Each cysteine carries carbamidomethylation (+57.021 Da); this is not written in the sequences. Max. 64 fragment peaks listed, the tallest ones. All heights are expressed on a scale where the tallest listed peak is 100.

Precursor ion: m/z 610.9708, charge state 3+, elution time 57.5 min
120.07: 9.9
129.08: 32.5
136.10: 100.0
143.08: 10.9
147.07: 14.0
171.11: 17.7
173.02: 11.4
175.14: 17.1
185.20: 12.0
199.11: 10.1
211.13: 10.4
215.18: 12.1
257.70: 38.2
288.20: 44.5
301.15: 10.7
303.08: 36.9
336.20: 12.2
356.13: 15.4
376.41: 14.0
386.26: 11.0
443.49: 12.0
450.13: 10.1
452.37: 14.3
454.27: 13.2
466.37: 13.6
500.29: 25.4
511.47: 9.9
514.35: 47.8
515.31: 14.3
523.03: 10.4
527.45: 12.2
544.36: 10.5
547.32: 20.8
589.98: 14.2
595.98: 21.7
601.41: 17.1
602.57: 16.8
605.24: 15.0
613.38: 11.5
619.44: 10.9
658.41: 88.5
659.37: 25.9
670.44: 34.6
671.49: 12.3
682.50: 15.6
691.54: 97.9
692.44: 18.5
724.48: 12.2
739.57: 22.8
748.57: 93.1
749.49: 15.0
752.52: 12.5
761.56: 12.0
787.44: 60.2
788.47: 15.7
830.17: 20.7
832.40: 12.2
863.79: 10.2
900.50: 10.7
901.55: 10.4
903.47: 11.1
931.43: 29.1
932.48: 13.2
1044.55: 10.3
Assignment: DGYNPREVIEGSPELR
ID confidence: 0.99
Elemental formula: C78H123N23O28 | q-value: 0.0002 | Order taken from the database: D1-G2, R6-E7, P13-E14
What each peak is:
120.07: 9.9 "?"
129.08: 32.5 "?"
136.10: 100.0 "imm Y"
143.08: 10.9 "?"
147.07: 14.0 "?"
171.11: 17.7 "?"
173.02: 11.4 "b2"
175.14: 17.1 "y1"
185.20: 12.0 "?"
199.11: 10.1 "?"
211.13: 10.4 "?"
215.18: 12.1 "?"
257.70: 38.2 "y4(2+)"
288.20: 44.5 "y2"
301.15: 10.7 "?"
303.08: 36.9 "?"
336.20: 12.2 "b3"
356.13: 15.4 "?"
376.41: 14.0 "?"
386.26: 11.0 "?"
443.49: 12.0 "?"
450.13: 10.1 "b4"
452.37: 14.3 "?"
454.27: 13.2 "?"
466.37: 13.6 "b8(2+)"
500.29: 25.4 "y9(2+)"
511.47: 9.9 "?"
514.35: 47.8 "y4"
515.31: 14.3 "y4 iso1"
523.03: 10.4 "b9(2+)"
527.45: 12.2 "?"
544.36: 10.5 "?"
547.32: 20.8 "b5"
589.98: 14.2 "?"
595.98: 21.7 "?"
601.41: 17.1 "y5"
602.57: 16.8 "?"
605.24: 15.0 "parent-18(3+)"
613.38: 11.5 "?"
619.44: 10.9 "?"
658.41: 88.5 "y6"
659.37: 25.9 "?"
670.44: 34.6 "?"
671.49: 12.3 "?"
682.50: 15.6 "?"
691.54: 97.9 "y12(2+)"
692.44: 18.5 "?"
724.48: 12.2 "?"
739.57: 22.8 "?"
748.57: 93.1 "y13(2+)"
749.49: 15.0 "?"
752.52: 12.5 "?"
761.56: 12.0 "?"
787.44: 60.2 "y7"
788.47: 15.7 "y7 iso1"
830.17: 20.7 "y14(2+)"
832.40: 12.2 "b7"
863.79: 10.2 "?"
900.50: 10.7 "y8"
901.55: 10.4 "?"
903.47: 11.1 "?"
931.43: 29.1 "b8"
932.48: 13.2 "b8 iso1"
1044.55: 10.3 "b9"

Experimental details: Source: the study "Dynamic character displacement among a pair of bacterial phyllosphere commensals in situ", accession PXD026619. Species in the dataset: Rhizobium sp. Leaf68 and Sphingomonas sp. Leaf257. Digested with trypsin. Which instrument and fragmentation? Orbitrap Fusion and HCD. Fragments were measured at unit resolution, so match them within 0.5 m/z.